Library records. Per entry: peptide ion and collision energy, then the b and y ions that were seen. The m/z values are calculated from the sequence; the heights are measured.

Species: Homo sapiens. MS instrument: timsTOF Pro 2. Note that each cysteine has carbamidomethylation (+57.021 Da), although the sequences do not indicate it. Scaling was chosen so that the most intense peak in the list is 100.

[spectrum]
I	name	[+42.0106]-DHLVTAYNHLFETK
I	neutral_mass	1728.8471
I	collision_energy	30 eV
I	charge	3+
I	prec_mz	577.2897
387.711 100% <y6^2>
248.160 95% <y2>
612.306 86% <y10^2>
677.333 86% <b11^2>
661.841 78% <y11^2>
1223.605 78% <y10>
444.732 76% <y7^2>
718.383 76% <y12^2>
956.447 72% <b8>
524.271 71% <y4>
637.356 69% <y5>
1206.590 69% <b10>
526.264 65% <y8^2>
377.203 62% <y3>
774.414 59% <y6>
888.457 57% <y7>
408.188 53% <b3>
1051.521 46% <y8>
561.783 44% <y9^2>
547.257 40% <b9^2>
1122.558 39% <y9>

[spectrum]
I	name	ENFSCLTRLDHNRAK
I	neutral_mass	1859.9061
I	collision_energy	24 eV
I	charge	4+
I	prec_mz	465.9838
488.294 100% <y4>
555.810 96% <y9^2>
692.367 81% <y11^2>
735.883 78% <y12^2>
612.352 53% <y10^2>

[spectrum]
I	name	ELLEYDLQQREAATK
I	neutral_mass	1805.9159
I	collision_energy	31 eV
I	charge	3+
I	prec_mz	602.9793
726.360 100% <y12^2>
661.839 69% <y11^2>
782.902 46% <y13^2>
580.307 35% <y10^2>
931.496 34% <y8>
522.793 32% <y9^2>
390.235 32% <y4>
1159.607 29% <y10>
839.444 24% <y14^2>
243.134 21% <b2>
402.222 20% <y7^2>
763.351 20% <b6>
644.830 18% <b10^2>
248.160 17% <y2>
485.261 16% <b4>
356.218 14% <b3>
709.352 12% <b11^2>
803.437 12% <y7>
1044.580 10% <y9>
780.389 9% <b13^2>
1322.670 7% <y11>

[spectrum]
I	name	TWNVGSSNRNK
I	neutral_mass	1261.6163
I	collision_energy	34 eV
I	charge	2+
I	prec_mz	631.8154
762.385 100% <y7>
402.177 65% <b3>
501.246 56% <b4>
417.257 54% <y3>
618.332 53% <y5>
975.497 48% <y9>
861.454 44% <y8>
288.134 43% <b2>
705.364 43% <y6>
1116.518 38% <b10>
558.267 31% <b5>

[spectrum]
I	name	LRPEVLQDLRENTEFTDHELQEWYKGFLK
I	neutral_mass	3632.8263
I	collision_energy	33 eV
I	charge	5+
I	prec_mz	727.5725
847.447 100% <b14^2>
970.981 65% <y15^2>
496.288 63% <b4>
471.266 57% <y7^2>
782.926 57% <b13^2>
464.287 56% <y4>
595.356 53% <b5>
656.358 52% <y10^2>
1029.019 50% <b17^2>
755.445 47% <y6>
951.526 47% <b8>
897.446 45% <y14^2>
789.409 43% <y12^2>
941.524 41% <y7>
1207.569 39% <y19^2>
407.265 37% <y3>
592.382 37% <y5>
708.440 30% <b6>
599.816 22% <y9^2>

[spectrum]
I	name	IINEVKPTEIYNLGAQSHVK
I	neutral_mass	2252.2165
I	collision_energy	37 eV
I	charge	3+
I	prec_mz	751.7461
726.389 100% <y7>
227.175 66% <b2>
299.669 57% <y5^2>
1014.031 57% <y18^2>
598.331 55% <y5>
792.935 54% <b14^2>
420.240 53% <y8^2>
477.262 53% <y9^2>
1137.651 51% <b10>
764.424 51% <b13^2>
839.473 50% <y8>
953.516 50% <y9>
892.489 46% <y16^2>
1070.573 45% <y19^2>
957.010 44% <y17^2>
1054.063 44% <b19^2>
707.882 40% <b12^2>
558.793 39% <y10^2>
1004.529 39% <b18^2>
1024.567 36% <b9>
470.261 35% <b4>
569.329 35% <b5>
1116.580 35% <y10>
669.368 34% <y6>
697.424 28% <b6>
470.272 27% <y4>
794.477 26% <b7>
679.857 25% <y12^2>
1414.758 24% <b12>
341.218 23% <b3>
842.954 21% <y15^2>
1300.715 18% <b11>
1556.807 14% <y14>
892.483 13% <b16^2>

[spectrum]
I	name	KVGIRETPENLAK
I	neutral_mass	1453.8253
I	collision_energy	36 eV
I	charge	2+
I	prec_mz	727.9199
331.234 100% <y3>
772.420 93% <y7>
671.372 89% <y6>
574.320 77% <y5>
1326.738 66% <y12>
784.468 53% <b7>
1124.606 31% <b10>
1308.727 22% <b12>

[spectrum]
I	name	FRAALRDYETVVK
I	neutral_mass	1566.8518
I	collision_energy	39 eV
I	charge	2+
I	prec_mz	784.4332
738.403 100% <y6>
575.340 82% <y5>
853.430 69% <y7>
715.436 45% <b6>
830.463 30% <b7>

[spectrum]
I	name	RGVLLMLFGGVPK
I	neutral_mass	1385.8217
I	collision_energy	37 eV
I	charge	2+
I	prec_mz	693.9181
244.166 100% <y2>
1143.671 96% <b11>
1044.602 91% <b10>
783.491 62% <b7>
539.366 60% <b5>
670.407 47% <b6>
930.559 42% <b8>
343.234 37% <y3>
604.345 30% <y6>
400.255 29% <y4>
987.581 16% <b9>

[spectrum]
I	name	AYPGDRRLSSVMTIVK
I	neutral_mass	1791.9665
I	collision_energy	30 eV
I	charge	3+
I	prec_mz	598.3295
645.390 100% <y11^2>
717.862 51% <b13^2>
779.940 47% <y14^2>
774.404 27% <b14^2>
823.938 27% <b15^2>

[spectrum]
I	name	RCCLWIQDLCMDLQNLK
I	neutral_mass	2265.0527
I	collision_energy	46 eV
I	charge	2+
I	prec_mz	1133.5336
1134.565 100% <y9>
1017.476 27% <b7>
1132.503 25% <b8>
502.298 18% <y4>
730.409 14% <y6>
615.382 14% <y5>
889.417 14% <b6>

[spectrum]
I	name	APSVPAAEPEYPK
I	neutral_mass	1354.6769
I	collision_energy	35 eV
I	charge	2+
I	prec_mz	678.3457
1001.494 100% <y9>
762.367 23% <y6>
407.229 17% <y3>
723.367 15% <b8>
244.166 15% <y2>
256.129 14% <b3>
633.324 13% <y5>
833.404 13% <y7>
355.198 13% <b4>
904.441 13% <y8>
594.325 11% <b7>
1112.526 11% <b11>
1187.594 11% <y11>
523.287 8% <b6>
949.463 7% <b10>
1100.562 6% <y10>

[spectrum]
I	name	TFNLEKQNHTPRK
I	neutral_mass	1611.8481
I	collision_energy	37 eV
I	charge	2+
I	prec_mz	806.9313
975.489 100% <b8>
1137.612 94% <y9>
880.475 71% <y7>
752.416 69% <y6>
476.250 55% <b4>
1008.570 55% <y8>
501.314 45% <y4>